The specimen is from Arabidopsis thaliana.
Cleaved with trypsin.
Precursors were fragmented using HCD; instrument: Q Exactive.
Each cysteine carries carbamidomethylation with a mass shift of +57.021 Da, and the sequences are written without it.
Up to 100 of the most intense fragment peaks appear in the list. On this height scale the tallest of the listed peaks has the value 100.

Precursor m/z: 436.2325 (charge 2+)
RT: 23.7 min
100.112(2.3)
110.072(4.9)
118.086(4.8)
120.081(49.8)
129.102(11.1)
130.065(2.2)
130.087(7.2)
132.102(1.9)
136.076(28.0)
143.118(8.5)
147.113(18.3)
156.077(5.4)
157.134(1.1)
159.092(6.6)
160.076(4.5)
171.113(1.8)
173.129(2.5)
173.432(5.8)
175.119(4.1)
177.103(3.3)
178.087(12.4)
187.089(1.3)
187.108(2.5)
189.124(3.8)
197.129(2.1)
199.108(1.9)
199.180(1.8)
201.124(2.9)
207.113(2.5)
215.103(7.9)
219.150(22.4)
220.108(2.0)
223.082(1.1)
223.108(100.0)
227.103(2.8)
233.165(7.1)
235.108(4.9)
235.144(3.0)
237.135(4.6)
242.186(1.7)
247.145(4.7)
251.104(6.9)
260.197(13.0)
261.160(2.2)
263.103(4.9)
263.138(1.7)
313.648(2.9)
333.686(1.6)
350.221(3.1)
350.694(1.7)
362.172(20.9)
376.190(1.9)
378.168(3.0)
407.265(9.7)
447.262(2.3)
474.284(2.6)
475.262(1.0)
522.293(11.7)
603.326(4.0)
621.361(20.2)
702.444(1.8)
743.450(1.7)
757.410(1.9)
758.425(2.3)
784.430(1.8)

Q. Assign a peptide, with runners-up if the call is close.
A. SYVDFIK 98%

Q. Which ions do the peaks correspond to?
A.
- 147.11: y1
- 260.20: y2
- 407.27: y3
- 522.29: y4
- 621.36: y5
- 784.43: y6
- 251.10: b2
- 129.10: y1-H2O
- 130.09: y1-NH3
- 242.19: y2-H2O
- 223.11: a2
- 187.11: internal VD-CO
- 215.10: internal VD
- 233.17: internal FI-CO
- 235.11: internal DF-CO
- 235.14: internal YV-CO
- 261.16: internal FI
- 263.10: internal DF
- 263.14: internal YV
- 362.17: internal VDF
- 376.19: internal DFI
- 378.17: internal YVD
- 120.08: F immonium
- 136.08: Y immonium

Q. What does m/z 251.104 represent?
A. m/z 251.104 is labelled b2, which refers to the first 2 residues (SY), charge 1+.

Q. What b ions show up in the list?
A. b2.